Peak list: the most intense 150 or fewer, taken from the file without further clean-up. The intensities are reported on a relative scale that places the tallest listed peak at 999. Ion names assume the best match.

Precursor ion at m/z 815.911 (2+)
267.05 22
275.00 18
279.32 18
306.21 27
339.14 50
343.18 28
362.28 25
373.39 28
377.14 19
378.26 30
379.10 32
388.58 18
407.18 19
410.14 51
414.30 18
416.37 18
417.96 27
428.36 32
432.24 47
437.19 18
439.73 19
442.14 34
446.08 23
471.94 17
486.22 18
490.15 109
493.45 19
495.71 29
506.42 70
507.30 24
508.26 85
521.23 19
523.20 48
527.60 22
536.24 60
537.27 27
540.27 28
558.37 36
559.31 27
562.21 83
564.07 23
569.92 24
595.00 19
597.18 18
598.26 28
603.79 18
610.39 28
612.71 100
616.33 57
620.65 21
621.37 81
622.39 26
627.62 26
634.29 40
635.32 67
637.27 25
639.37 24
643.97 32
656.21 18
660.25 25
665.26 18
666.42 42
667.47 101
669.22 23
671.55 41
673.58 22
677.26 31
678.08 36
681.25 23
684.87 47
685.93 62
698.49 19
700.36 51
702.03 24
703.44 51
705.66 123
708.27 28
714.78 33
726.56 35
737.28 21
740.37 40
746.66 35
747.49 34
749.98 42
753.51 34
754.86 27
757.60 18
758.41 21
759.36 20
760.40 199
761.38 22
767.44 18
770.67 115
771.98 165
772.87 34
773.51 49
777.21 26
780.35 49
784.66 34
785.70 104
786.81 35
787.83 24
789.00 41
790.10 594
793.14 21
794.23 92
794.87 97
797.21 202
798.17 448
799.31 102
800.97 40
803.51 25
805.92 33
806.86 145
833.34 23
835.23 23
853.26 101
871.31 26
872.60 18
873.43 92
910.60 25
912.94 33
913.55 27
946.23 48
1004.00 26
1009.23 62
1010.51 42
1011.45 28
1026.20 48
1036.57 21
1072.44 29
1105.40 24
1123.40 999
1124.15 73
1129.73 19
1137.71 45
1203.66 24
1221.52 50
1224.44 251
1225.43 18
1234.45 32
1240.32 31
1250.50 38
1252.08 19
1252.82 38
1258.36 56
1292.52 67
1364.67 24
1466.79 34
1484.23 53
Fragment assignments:
m/z 339.14: y3
m/z 379.10: a4
m/z 410.14: y4
m/z 490.15: b5-18
m/z 508.26: b5
m/z 523.20: y5
m/z 562.21: y11^2
m/z 612.71: y12^2
m/z 667.47: y7
m/z 705.66: y14-18^2
m/z 798.17: y8
m/z 799.31: y8+i
m/z 806.86: prec-18^2
m/z 833.34: b8
m/z 946.23: b9-18
m/z 1105.40: y11-18
m/z 1123.40: y11
m/z 1221.52: b12
m/z 1224.44: y12
m/z 1225.43: y12+i
m/z 1292.52: b13
Top hit: AMGFTPLDMGSLASAR(+6.02)
Probability: 0.99
Mods: a heavy SILAC label on R16
Elemental formula: C63[13C]6H113N19O22S2
Calculated monoisotopic mass: 1629.7950 Da

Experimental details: In terms of species, the sample is from Mus musculus. Sample conditions: strain: TtT/GF; material: cultured cells; silac mix: vehicle (light) and SB431542 TGFβ receptor I inhibitor (heavy); fraction: fraction 7. Cleavage enzyme: trypsin. Measurements were performed with LTQ Orbitrap as the instrument. Low-resolution MS/MS; allow 0.5 m/z on fragment masses.